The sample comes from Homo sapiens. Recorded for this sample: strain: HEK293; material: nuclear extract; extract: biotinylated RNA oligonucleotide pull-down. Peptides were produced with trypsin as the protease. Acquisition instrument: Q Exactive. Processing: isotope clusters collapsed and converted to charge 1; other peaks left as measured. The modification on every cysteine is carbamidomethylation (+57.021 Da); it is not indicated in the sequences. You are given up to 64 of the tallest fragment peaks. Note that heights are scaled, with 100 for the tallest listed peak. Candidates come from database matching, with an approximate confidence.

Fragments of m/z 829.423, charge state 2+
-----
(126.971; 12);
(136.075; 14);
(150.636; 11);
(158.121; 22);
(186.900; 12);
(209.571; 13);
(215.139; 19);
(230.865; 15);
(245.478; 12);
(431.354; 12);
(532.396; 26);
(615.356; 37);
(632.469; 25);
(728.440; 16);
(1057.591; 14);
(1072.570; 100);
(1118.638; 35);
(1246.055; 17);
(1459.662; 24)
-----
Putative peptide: ELDDISQEIAQLQR (0.60)
Observed mass: 1656.831 Da
Identified fragments: a2 at 215.14, y5 at 615.36, y6 at 728.44, y9 at 1072.57